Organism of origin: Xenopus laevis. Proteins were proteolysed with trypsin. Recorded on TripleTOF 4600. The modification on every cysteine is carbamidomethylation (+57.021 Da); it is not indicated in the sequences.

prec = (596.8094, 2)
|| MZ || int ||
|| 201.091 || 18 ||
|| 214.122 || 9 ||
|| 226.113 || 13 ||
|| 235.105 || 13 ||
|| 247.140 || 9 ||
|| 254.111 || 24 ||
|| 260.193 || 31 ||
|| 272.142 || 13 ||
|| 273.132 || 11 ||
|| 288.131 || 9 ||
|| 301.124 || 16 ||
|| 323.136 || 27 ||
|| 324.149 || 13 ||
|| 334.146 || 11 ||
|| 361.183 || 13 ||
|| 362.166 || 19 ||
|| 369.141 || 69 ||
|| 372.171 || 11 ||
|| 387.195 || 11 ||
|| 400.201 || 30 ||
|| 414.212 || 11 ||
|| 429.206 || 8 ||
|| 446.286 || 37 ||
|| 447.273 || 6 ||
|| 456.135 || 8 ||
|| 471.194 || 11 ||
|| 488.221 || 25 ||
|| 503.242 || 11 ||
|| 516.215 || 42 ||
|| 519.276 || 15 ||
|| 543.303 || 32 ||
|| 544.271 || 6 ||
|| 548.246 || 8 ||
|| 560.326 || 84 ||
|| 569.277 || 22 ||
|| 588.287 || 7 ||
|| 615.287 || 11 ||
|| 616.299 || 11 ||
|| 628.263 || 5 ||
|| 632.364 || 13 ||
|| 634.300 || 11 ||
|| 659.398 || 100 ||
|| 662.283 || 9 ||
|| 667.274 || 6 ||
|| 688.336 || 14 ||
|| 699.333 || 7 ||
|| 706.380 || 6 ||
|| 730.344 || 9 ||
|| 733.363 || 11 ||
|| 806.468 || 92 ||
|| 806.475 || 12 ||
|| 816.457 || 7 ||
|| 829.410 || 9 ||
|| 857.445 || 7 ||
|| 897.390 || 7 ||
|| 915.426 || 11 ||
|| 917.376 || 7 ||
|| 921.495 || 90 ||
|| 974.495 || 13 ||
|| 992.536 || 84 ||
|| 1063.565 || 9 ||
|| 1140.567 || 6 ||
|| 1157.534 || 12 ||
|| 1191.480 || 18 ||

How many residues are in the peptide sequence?
A total of 10 residues.

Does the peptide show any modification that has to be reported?
The answer is no.

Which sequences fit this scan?
EAADFVNWLK
Confidence: secure

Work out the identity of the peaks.
659.398 y5 | 806.468 y6 | 921.495 y7 | 560.326 y4 | 992.536 y8 | 369.141 b4-H2O | 516.215 b5-H2O | 446.286 y3 | 543.303 y4-NH3 | 400.201 int(VNW) | 201.091 b2 | 334.146 int(ADF) | 615.287 b6-H2O | 915.426 b8-H2O | 1063.565 y9 | 214.122 int(VN)